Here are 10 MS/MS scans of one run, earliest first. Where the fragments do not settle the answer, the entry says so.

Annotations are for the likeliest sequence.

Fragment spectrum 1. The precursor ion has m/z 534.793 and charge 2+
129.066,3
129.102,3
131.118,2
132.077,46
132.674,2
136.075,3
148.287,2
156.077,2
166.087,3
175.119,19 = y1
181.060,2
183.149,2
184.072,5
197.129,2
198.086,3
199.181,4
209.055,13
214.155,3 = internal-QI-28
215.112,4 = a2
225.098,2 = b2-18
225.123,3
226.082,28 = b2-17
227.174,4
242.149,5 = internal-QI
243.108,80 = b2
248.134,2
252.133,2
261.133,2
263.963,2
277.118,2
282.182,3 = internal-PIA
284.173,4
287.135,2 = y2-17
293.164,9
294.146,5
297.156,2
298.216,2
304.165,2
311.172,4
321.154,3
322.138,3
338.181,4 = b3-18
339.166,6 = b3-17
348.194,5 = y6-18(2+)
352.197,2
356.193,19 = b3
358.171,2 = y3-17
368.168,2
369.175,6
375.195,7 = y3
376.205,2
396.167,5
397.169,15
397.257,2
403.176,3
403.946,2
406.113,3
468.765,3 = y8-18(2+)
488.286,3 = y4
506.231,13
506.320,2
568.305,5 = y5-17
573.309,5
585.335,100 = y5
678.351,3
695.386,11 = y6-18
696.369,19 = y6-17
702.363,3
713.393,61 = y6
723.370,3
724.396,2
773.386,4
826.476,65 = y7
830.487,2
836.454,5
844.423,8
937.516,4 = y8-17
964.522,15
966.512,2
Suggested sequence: NQIQPIAER
Conf.: confident
Other possibilities: none close
Observed mass: 1067.571 Da; Residues the ladder does not order: N1-Q2, A7-E8

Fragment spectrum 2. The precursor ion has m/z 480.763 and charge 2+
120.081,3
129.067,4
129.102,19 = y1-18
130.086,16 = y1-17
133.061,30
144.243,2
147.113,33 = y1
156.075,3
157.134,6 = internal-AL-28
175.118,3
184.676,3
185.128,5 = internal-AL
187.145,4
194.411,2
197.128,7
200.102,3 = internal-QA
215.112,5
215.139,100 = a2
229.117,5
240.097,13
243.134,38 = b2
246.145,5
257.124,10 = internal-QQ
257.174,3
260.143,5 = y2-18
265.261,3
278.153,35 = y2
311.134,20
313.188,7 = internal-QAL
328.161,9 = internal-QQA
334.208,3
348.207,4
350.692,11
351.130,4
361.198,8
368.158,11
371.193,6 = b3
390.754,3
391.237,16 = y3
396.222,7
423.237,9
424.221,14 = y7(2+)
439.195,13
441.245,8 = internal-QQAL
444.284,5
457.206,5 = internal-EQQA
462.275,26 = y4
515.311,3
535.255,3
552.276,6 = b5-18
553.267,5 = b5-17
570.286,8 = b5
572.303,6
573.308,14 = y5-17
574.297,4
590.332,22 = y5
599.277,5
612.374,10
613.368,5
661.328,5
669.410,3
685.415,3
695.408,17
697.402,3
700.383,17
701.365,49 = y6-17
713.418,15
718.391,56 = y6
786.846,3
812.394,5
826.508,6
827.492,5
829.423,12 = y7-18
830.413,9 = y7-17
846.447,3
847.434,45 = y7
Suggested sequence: LEQQALMK
Conf.: confident
Other possibilities: none close
Protein match: Chaperone protein ClpB (clpB, P63285); Protein positions: 424-431; Observed mass: 959.511 Da; Residues the ladder does not order: none

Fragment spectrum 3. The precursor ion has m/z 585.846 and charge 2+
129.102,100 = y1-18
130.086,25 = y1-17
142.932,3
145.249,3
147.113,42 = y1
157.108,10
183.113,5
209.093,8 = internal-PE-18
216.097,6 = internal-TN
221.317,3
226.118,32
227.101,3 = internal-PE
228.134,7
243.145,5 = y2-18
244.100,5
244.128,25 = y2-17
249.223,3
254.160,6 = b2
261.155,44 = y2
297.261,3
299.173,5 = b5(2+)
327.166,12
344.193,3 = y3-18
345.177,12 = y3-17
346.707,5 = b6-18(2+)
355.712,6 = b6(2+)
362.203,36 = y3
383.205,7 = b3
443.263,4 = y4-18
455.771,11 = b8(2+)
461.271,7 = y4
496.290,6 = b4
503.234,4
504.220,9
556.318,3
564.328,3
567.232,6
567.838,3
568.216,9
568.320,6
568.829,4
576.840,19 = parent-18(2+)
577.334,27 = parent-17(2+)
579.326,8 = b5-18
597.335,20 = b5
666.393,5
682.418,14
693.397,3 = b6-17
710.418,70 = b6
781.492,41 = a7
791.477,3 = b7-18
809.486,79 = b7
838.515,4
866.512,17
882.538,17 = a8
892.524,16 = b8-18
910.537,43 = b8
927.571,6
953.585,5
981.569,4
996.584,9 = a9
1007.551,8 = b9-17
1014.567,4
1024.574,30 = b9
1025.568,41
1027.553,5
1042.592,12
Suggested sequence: RPEITLVTNK
Conf.: confident
Other possibilities: none close
Protein match: Cell division protein FtsZ (ftsZ, P0A9A8); Protein positions: 320-329; Observed mass: 1169.677 Da; Residues the ladder does not order: R1-P2

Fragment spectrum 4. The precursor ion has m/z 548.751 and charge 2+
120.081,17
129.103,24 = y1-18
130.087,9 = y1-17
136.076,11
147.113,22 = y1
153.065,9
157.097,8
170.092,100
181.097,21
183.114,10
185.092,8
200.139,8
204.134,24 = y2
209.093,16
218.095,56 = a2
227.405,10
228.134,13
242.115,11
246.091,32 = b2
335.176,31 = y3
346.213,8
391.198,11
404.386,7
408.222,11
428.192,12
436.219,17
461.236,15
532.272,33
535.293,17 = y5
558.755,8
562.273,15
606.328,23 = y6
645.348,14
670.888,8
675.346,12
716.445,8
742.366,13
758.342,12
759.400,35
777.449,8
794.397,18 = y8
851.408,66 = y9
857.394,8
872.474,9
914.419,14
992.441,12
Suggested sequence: NMGGMASLMGK
Conf.: confident
Other possibilities: none close
Protein match: Signal recognition particle protein (ffh, P0AGD9); Protein positions: 343-353; Observed mass: 1095.487 Da; Residues the ladder does not order: N1-M2, G4-M5, S7-L8

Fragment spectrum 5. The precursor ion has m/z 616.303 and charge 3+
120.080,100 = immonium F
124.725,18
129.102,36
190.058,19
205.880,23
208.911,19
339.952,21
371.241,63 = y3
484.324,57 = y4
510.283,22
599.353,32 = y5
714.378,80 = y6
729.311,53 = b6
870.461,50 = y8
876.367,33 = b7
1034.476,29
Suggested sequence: QRDEAEFTGVDDIPVR
Conf.: probable
Other possibilities: none close
Protein match: Lysophospholipase L2 (pldB, P07000); Protein positions: 29-44; Observed mass: 1845.887 Da; Residues the ladder does not order: Q1-E6, G9-V10, P14-R16

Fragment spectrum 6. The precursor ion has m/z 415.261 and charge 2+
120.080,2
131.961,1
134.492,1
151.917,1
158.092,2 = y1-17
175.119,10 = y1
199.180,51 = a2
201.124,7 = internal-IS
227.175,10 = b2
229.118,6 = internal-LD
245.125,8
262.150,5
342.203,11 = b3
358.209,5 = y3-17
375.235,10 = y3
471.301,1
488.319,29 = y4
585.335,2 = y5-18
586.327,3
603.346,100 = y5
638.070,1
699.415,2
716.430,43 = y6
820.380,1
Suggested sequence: LLDISLR
Conf.: possible
Other possibilities: IIDISLR [possible]
These differ only by I and L, which have the same mass.
Observed mass: 828.507 Da

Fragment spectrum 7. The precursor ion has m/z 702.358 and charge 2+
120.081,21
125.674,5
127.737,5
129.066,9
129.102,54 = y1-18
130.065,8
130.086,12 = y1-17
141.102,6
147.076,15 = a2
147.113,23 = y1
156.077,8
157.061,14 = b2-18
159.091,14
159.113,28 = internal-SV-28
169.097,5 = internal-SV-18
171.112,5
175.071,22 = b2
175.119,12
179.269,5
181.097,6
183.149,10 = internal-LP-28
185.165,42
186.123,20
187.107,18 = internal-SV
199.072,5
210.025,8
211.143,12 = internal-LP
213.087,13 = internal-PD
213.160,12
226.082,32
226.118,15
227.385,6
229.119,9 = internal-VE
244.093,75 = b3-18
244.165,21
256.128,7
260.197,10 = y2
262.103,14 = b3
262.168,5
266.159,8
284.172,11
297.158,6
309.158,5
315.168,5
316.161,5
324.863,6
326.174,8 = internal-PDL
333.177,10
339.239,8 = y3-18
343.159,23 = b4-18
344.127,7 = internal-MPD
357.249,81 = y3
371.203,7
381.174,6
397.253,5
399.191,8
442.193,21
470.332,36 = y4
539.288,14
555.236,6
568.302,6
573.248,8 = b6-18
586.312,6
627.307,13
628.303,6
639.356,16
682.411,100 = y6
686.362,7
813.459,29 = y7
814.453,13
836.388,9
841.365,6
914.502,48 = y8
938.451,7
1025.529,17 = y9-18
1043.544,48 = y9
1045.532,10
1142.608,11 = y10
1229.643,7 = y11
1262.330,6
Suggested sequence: SSSVETMPDLPLK
Conf.: confident
Other possibilities: none close
Protein match: Phosphoenolpyruvate synthase (ppsA, P23538); Protein positions: 473-485; Observed mass: 1402.701 Da; Residues the ladder does not order: P8-D9

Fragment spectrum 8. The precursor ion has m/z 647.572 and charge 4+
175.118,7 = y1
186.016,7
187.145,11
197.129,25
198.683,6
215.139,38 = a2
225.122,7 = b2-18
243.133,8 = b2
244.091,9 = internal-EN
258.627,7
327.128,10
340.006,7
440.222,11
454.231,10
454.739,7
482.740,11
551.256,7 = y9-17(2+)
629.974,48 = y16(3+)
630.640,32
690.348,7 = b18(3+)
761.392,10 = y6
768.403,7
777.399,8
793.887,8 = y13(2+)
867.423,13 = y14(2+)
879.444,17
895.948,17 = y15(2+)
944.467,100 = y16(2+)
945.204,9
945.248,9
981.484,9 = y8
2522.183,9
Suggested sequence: ELENTIPGFTRPNHGYLESWAR
Conf.: probable
Other possibilities: none close
Protein match: Uracil-DNA glycosylase (ung, Q8X444); Protein positions: 95-116; Observed mass: 2586.259 Da; Residues the ladder does not order: E1-L2, E3-I6, T10-H14, G15-Y16, L17-E18, S19-A21

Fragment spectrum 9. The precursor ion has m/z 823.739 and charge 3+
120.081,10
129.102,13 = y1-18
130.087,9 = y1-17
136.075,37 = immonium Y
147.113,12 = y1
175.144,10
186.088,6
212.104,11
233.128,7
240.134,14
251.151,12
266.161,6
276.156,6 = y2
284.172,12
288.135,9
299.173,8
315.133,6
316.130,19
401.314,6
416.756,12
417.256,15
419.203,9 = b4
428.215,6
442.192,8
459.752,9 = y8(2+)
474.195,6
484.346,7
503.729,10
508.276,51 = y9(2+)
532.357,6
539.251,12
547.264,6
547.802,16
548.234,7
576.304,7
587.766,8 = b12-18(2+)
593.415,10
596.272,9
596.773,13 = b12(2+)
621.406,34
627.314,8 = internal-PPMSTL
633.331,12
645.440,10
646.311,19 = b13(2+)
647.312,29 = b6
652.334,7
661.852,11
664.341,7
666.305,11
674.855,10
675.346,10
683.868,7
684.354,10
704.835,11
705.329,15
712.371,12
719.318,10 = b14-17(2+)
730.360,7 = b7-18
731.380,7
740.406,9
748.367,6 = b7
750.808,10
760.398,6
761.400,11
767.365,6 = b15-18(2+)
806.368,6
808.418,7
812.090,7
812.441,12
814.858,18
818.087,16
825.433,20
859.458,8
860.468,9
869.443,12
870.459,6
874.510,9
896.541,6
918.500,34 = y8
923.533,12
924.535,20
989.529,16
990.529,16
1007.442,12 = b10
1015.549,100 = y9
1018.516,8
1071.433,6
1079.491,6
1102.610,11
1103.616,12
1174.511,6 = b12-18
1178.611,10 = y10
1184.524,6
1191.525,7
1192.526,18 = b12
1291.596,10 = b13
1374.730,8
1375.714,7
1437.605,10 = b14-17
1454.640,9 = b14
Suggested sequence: (pyro)-QLGHEVTGSDANVYPPMSTLLEK
Conf.: probable
Other possibilities: none close
Protein match: UDP-N-acetylmuramate--L-alanyl-gamma-D-glutamyl-meso-2,6-diaminoheptandioate ligase (mpl, P37773); Protein positions: 22-44; Observed mass: 2468.195 Da; Residues the ladder does not order: Q1-H4, E5-V6, G8-D10, A11-N12, P16-L21

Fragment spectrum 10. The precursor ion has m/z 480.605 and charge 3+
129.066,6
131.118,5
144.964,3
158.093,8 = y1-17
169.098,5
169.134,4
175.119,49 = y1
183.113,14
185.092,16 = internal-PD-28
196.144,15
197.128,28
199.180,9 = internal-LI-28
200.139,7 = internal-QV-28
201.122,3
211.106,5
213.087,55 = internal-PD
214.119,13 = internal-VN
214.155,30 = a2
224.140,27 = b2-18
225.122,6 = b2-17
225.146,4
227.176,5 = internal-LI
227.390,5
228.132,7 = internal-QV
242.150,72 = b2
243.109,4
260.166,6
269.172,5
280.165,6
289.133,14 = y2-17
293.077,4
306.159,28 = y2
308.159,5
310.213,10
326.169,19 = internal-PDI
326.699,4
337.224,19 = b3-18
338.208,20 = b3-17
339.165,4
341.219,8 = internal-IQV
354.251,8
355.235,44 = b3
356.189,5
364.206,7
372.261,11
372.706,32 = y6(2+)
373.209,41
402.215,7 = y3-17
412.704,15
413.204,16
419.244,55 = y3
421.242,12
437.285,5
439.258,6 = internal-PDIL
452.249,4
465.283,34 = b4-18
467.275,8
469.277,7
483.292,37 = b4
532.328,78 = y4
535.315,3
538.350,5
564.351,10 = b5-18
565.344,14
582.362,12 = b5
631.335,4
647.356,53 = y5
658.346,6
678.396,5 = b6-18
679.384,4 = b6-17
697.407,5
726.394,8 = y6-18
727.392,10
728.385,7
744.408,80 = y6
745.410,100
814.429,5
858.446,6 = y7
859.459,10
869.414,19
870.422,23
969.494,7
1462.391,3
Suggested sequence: QLIQVNPDILMR
Conf.: confident
Other possibilities: none close
Protein match: cAMP-activated global transcriptional regulator CRP (crp, P0ACK0); Protein positions: 105-116; Observed mass: 1438.793 Da; Residues the ladder does not order: Q1-L2

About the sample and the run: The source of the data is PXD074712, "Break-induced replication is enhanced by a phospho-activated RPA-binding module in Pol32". The study's record names Escherichia coli and Saccharomyces cerevisiae. Conditions of this sample: material: recombinant Trx-Pol32 RBM (aa 248-264) fusion protein expressed in E. coli; treatment: in vitro kinase reaction with TAP-tagged Rim11. The enzyme used for digestion was trypsin. Tandem mass spectra were obtained on Orbitrap Exploris 480 by means of HCD fragmentation.